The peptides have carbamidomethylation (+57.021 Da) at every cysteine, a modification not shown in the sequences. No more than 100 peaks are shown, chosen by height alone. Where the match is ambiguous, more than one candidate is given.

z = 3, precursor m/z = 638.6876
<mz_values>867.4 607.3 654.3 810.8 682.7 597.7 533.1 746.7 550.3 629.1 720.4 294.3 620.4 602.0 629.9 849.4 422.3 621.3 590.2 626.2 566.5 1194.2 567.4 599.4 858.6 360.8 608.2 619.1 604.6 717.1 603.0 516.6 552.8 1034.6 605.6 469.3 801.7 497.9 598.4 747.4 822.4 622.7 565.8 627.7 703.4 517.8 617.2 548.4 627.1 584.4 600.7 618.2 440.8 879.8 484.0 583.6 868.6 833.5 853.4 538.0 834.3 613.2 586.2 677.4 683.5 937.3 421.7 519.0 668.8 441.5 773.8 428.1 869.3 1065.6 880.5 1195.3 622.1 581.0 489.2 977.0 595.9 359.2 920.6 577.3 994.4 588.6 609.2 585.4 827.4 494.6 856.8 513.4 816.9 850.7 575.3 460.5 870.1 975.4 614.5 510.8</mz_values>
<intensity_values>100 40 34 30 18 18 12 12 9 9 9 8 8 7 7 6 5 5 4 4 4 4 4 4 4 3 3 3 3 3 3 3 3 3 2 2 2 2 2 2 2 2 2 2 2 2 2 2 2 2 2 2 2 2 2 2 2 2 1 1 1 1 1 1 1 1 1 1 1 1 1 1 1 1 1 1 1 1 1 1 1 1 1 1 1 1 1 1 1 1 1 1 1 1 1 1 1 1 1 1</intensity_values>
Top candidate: VR(+6)PCVVYGGAEIGQQIR(+6) (99%)
Molecular formula: C70[13C]12H136N26O24S
Theoretical neutral mass: 1913.0344 Da
Precursor mass error: +3.4 ppm
Backbone bonds with an ion: 11 of 16
Species: Mus musculus
Neutral mass: 1913.041 Da
Fragment annotation: y2 at 294.3, y6 2+ at 360.8, y3 at 422.3, b8 2+ at 469.3, b9 2+ at 497.9, b10 2+ at 533.1, y4 at 550.3, b11 2+ at 597.7, y11 2+ at 599.4, y5 at 607.3, y5 isotope at 608.2, b12 2+ at 654.3, b13 2+ at 682.7, y6 at 720.4, b14 2+ at 746.7, b15 2+ at 810.8, y7 at 849.4, b16 2+ at 867.4, y10 at 1034.6

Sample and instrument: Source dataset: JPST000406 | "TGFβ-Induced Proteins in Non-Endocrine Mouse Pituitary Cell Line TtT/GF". The origin of the sample is Mus musculus. Recorded for this sample: strain: TtT/GF; material: cultured cells; silac mix: vehicle (light) and SB431542 TGFβ receptor I inhibitor (heavy); fraction: fraction 22. Proteins were proteolysed with trypsin. The instrument used was LTQ Orbitrap. Fragments were measured at unit resolution, so match them within 0.5 m/z.